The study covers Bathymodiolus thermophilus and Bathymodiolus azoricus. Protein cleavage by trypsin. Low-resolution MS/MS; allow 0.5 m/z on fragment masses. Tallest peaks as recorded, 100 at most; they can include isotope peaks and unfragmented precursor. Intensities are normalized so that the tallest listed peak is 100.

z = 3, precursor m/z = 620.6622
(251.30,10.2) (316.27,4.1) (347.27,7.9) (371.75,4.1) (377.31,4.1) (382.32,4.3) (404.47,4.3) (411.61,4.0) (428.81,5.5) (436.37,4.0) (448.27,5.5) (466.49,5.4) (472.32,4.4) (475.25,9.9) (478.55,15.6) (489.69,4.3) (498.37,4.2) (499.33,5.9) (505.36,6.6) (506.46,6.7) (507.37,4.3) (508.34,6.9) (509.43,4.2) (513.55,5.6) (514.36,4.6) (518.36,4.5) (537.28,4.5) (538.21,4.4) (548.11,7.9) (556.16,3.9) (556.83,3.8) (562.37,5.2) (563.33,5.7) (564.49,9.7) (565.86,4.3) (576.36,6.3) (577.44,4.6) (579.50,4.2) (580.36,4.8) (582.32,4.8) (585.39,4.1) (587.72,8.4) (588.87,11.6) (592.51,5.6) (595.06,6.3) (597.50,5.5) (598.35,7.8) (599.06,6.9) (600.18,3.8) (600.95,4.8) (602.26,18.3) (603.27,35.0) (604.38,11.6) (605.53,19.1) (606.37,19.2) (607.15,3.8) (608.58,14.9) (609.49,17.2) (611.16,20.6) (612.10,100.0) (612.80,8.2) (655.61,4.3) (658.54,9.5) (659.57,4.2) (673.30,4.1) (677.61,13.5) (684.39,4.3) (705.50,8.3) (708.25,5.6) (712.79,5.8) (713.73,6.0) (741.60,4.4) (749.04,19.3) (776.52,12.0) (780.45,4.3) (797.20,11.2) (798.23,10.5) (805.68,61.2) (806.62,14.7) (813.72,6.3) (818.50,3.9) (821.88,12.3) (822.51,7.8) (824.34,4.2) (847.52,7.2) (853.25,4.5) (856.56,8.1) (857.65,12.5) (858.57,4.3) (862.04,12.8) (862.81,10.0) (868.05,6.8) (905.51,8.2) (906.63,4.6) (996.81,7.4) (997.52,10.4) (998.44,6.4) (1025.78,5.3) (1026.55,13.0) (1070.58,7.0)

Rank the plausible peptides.
1. HINAALGLDVNHSTAQAK	very strong

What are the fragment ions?
518.36 is y5; 605.53 is y6; 856.56 is y8; 478.55 is y9 2+; 1070.58 is y10; 805.68 is y16 2+; 862.04 is y17 2+; 251.30 is b2; 436.37 is b4; 905.51 is b9; 821.88 is b16 2+; 857.65 is b17 2+; 612.10 is y12-H2O 2+; 677.61 is b7 or y13 2+; 906.63 is b9 isotope

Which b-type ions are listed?
b2, b4, b9, b16 and b17.